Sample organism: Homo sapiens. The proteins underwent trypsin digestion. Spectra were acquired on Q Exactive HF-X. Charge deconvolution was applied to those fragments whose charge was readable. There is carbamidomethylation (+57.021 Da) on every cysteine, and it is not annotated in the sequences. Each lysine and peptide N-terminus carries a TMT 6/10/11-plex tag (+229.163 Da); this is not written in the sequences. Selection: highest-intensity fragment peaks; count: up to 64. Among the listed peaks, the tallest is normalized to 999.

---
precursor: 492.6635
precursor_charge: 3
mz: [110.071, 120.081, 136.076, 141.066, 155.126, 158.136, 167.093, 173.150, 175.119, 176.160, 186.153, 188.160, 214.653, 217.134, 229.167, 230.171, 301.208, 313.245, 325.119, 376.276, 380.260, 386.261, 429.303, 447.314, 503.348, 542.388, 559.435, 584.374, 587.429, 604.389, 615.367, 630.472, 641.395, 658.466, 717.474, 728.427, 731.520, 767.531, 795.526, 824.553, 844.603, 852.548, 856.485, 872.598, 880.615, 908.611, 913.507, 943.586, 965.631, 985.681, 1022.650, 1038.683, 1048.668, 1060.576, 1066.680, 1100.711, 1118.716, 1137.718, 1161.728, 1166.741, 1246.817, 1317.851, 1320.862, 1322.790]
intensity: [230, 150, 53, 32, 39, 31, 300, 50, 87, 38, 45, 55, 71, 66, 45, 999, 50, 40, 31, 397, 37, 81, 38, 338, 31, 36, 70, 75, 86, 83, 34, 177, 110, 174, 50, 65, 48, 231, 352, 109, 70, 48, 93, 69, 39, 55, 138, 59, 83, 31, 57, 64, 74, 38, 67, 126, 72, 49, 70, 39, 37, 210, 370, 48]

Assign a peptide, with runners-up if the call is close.
AKTLLDK
Match confidence: strong
Close rivals: AKTLIDK - very weak
Mass alone cannot separate the I and L versions.

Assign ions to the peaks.
376.276: y(1); 604.389: y(3); 717.474: y(4); 301.208: b(1); 658.466: b(2); 380.260: b(3) 2+; 872.598: b(4); 985.681: b(5); 1100.711: b(6); 630.472: a(2); 731.520: a(3); 844.603: a(4); 230.171: cleaved tag